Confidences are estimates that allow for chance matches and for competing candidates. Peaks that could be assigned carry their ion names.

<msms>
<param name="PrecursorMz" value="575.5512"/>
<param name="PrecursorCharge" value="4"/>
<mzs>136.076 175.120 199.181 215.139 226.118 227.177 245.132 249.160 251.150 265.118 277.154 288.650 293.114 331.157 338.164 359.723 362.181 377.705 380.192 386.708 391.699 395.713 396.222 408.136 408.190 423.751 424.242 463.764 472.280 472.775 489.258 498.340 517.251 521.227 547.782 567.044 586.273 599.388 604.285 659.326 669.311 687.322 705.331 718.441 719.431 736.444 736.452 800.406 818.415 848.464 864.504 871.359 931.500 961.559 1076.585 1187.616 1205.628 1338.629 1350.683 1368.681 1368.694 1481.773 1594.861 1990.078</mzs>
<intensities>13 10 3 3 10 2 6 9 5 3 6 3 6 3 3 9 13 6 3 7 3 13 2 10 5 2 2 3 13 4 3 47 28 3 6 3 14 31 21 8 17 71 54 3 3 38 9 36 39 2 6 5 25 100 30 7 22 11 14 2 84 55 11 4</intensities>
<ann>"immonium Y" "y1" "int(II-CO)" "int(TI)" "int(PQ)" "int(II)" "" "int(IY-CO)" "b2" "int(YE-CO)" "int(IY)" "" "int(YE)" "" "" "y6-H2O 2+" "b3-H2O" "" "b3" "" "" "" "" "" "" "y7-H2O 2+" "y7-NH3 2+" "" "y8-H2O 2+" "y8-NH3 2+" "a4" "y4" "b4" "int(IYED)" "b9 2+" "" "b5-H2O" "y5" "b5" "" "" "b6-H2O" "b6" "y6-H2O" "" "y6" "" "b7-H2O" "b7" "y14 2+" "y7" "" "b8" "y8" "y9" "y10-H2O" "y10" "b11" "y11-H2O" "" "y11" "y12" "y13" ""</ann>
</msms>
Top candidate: HLEHSTIIYEDPQHTPLLR
Match confidence: 99%
Explained intensity: 88%; Cleavages seen: 15 of 18

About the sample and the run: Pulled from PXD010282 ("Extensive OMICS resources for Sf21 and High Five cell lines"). The study covers Spodoptera frugiperda and Trichoplusia ni. Conditions of this sample: strain: High Five; material: cells; extract: tryptic peptides, high pH reversed-phase prefractionated; method: MaxQuant Andromeda peak list, HCD FTMS. Proteins were subjected to digestion with trypsin. Processing: isotope clusters collapsed and converted to charge 1; other peaks left as measured.